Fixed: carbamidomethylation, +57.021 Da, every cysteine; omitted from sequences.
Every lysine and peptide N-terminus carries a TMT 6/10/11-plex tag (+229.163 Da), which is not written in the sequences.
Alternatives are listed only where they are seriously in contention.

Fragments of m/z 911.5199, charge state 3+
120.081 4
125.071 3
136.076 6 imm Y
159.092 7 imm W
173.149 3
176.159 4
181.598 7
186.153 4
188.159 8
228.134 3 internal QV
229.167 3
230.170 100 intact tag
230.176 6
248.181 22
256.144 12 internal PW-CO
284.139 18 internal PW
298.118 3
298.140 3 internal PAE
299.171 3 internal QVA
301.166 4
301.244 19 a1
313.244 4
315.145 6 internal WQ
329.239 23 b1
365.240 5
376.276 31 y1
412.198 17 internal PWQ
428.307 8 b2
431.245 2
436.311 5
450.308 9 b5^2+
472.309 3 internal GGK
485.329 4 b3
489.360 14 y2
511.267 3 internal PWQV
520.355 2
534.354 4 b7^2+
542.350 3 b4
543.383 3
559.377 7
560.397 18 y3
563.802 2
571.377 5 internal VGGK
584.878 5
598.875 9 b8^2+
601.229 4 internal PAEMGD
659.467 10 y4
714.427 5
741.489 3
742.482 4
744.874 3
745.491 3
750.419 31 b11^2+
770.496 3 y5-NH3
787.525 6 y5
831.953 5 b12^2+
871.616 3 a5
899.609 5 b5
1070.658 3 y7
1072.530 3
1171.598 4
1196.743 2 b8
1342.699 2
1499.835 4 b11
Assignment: VVGGKPAEMGDYPWQVAIK (almost certain)
Mods: only the fixed ones; Elemental formula: C118[13C]12H205N26[15N]3O32S; Mass error: +1.4 ppm; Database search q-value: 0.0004; Protein match: Complement factor I (Cfi, Q9WUW3); Position in protein: 362-380; Species: Rattus norvegicus; Neutral mass: 2731.538 Da

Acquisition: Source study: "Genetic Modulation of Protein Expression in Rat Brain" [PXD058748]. The analysed material came from Rattus norvegicus. Sample details: material: whole brain. The sample was digested using trypsin. Recorded with HCD fragmentation (instrument: Orbitrap Fusion).